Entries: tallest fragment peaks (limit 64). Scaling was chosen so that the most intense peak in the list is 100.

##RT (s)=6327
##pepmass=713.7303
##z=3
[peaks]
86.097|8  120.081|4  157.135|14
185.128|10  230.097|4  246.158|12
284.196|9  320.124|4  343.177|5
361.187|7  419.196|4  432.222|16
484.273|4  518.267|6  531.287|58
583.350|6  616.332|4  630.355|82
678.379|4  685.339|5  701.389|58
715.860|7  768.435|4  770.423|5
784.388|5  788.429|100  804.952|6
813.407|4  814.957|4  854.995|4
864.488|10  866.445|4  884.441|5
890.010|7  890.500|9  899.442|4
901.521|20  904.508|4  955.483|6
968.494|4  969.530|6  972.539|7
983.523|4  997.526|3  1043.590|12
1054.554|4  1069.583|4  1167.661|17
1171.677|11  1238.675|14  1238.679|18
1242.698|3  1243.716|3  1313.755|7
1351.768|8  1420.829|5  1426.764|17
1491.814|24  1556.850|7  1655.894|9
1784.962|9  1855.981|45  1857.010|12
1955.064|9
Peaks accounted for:
246.158 → y2 +AR
361.187 → y3 +D
432.222 → y4 +A
531.287 → y5 +V
630.355 → y6 +V
701.389 → y7 +A
788.429 → y8 +S
901.521 → y9 +L
972.539 → y10 +A
1043.590 → y11 +A
1171.677 → y12 +K
1242.698 → y13 +A
1313.755 → y14 +A
1556.850 → y16 +NE
1655.894 → y17 +V
1784.962 → y18 +E
1855.981 → y19 +A
1955.064 → y20 +V
185.128 → b2 +AI
284.196 → b3 +V
484.273 → b5 +AE
583.350 → b6 +V
968.494 → b10
1238.675 → b13 +KAA
1351.768 → b14 +L
804.952 → b17(2+) +SAV
890.010 → b19(2+) +VA
343.177 → y3-18
770.423 → y8-18
969.530 → y20-17(2+)
1491.814 → b16-18
157.135 → a2
86.097 → immonium L/I
Match: AIVAEVNEAAKAALSAVVADAR
Match confidence: secure, 99%
Formula: C92H159N27O31 | Theoretical neutral mass: 2138.1695 Da | Precursor mass error: -0.2 ppm | Bond coverage: 18 of 21 | Taxon: Pseudomonas fluorescens | Precursor neutral mass: 2138.169 Da | Order taken from the database: A1-I2, N7-E8, A21-R22

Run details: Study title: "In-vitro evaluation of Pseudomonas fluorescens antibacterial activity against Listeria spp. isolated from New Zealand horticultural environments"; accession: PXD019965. The sample comes from Pseudomonas fluorescens. Sample conditions: material: cells; medium: BHI broth; time: 24 h growth; extract: whole-cell lysate, tryptic digest. Digestion: trypsin. Instrument of acquisition: TripleTOF 6600.